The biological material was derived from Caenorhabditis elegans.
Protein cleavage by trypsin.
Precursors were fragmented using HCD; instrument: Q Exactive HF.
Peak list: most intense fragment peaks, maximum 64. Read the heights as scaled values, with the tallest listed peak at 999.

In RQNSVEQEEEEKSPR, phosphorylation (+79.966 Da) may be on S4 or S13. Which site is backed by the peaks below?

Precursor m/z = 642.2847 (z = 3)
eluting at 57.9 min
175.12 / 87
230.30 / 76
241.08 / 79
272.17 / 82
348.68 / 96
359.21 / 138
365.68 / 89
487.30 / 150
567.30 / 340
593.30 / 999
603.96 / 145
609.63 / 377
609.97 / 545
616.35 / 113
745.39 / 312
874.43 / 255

The modification sits at S4, so the peptide is RQNS[Phospho]VEQEEEEKSPR. y4 at 487.30, y6 at 745.39 and y7 at 874.43 can be matched with the modification on S4, but not with it on S13.

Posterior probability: 99%
Fragment ions: {"175.12": "y1", "272.17": "y2", "348.68": "b6-98^2+", "359.21": "y3", "487.30": "y4", "567.30": "b5-98", "609.63": "parent-98^3+", "609.97": "parent-98^3+ isotope", "616.35": "y5", "745.39": "y6", "874.43": "y7"}